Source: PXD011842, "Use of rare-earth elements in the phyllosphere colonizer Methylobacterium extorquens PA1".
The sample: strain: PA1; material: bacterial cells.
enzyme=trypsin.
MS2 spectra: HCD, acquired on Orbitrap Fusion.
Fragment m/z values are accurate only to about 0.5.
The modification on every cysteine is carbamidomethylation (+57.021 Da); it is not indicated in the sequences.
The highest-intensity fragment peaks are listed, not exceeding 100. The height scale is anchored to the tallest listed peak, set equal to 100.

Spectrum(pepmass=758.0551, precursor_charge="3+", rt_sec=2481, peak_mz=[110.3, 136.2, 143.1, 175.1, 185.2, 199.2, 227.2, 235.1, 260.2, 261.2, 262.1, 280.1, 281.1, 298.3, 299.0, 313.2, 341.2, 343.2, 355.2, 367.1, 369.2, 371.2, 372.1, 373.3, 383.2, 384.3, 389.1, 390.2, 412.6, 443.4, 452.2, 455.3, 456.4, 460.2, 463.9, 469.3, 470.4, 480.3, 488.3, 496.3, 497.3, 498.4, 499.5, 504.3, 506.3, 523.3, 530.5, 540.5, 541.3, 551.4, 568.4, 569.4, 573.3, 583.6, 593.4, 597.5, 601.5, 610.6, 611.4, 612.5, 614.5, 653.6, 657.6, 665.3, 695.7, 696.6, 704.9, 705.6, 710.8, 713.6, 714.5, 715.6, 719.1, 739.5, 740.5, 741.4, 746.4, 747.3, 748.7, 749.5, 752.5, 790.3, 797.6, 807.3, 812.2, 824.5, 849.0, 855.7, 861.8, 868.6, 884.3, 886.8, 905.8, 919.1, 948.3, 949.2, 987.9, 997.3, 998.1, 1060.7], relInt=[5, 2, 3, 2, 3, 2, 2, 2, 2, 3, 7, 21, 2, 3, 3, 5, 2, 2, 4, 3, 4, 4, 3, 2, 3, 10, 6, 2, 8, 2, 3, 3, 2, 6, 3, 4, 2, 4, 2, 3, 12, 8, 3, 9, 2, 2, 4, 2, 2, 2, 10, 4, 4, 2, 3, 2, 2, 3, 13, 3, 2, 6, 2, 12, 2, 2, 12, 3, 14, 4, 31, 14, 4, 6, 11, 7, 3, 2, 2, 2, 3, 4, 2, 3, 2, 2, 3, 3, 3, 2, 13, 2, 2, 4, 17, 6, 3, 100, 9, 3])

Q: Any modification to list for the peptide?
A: None.

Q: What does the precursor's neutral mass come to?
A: Result 2271.143 Da; calc: (m/z − 1.00728) × 3.

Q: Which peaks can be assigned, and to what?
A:
| m/z | ion |
|---|---|
| 175.1 | y1 +R |
| 343.2 | y3 +PA |
| 824.5 | y7 |
| 884.3 | y17++ |
| 948.3 | y18++ +E |
| 997.3 | y19++ +P |
| 665.3 | y19+++ |
| 710.8 | y20+++ +H |
| 143.1 | b2 +AA |
| 280.1 | b3 +H |
| 506.3 | b5 +PE |
| 704.9 | y20-H2O+++ |

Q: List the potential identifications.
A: AAHPEGSVSMPGVVEPVERPAR, probability 99%

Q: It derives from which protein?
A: Peptide deformylase-like (def, A0A2N9AL92), residues 90 to 111 (shared; other genes: 2).